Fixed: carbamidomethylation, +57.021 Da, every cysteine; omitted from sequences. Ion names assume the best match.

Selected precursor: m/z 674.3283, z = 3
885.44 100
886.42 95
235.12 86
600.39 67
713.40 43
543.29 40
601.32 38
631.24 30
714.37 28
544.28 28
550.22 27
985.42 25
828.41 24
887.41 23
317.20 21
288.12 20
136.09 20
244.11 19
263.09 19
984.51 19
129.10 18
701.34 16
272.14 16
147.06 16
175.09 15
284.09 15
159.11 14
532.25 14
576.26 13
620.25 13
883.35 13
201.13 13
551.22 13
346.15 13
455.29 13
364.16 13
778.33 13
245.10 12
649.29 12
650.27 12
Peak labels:
y1+: 147.06
y3+: 317.20
y3++: 159.11
y5+: 543.29
y5++: 272.14
y6+: 600.39
y7+: 713.40
y8+: 828.41
y9+: 885.44
y10+: 984.51
b2+: 263.09
b3+: 364.16
b5+: 550.22
b6+: 649.29
b7+: 778.33
y1-H2O+: 129.10
b3-H2O+: 346.15
b5-H2O+: 532.25
b6-H2O+: 631.24
a2+: 235.12
b5+ isotope: 551.22
Call: DFTADVETSAVGDLGPEGLK (99%)
PTMs: none
Mass error: -0.3 ppm
Intensity explained: 59%
From protein: Hemolysin-type calcium-binding region (Tery_3467, Q10YW6)
Residues: 886-905
Protein's organism: Trichodesmium erythraeum
Precursor neutral mass: 2019.963 Da
Order not shown by the fragments: D1-F2, A4-D5, T8-A10, P16-E17, G18-L19

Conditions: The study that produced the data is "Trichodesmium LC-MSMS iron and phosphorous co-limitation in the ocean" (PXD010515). Material from Trichodesmium erythraeum IMS101 was analysed. Experimental condition: strain: IMS101. The protease here was trypsin. Which instrument? Orbitrap Fusion. The fragment scans are low resolution (about ±0.5 m/z).